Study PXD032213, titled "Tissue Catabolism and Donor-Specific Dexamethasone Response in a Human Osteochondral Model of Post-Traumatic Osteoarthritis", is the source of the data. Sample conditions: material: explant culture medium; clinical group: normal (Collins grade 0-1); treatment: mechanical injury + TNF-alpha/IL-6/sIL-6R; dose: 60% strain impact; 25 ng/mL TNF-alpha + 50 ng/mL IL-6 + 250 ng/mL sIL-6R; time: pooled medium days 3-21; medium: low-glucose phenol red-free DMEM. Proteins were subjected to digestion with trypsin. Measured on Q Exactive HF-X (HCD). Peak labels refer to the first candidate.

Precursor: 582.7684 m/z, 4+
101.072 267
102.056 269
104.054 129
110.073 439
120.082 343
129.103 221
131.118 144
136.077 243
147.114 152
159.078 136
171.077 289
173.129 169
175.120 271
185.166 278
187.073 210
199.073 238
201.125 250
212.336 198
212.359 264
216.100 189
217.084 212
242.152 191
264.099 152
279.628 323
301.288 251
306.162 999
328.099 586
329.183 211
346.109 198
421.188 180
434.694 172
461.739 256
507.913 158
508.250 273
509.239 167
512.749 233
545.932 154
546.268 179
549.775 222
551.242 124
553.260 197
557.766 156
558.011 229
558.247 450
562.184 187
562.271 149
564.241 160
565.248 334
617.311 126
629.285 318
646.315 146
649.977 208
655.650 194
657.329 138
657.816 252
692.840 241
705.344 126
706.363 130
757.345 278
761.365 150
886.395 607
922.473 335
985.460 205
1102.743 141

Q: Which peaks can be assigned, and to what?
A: y_1 +R at 175.120, y_2 +M at 306.162, y_3 +D at 421.188, y_4 +H at 558.247, y_4++ at 279.628, y_5 +A at 629.285, y_6 +Q at 757.345, y_7 +E at 886.395, y_8 +V at 985.460, y_9++ +L at 549.775, y_11++ +SQ at 657.329, y_12++ +A at 692.840, y_13++ +H at 761.365, y_13+++ at 507.913, y_14+++ +N at 545.932, y_16+++ +TI at 617.311, y_17+++ +D at 655.650, b_2 +ES at 217.084, y_7-H2O++ at 434.694, b_2-H2O at 199.073, b_3-H2O at 346.109, b_5-H2O at 562.184, a_1 at 102.056, AS internal at 159.078, SQ internal at 216.100, QL internal at 242.152, TIN internal at 329.183, immonium Q at 101.072, immonium M at 104.054, immonium H at 110.073, y_13+++ iso1 at 508.250, y_14+++ iso1 at 546.268

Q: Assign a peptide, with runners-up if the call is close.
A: {"ESM[Oxidation]DTINHASQLVEQAHDMR": "99%"}

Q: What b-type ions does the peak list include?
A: b2.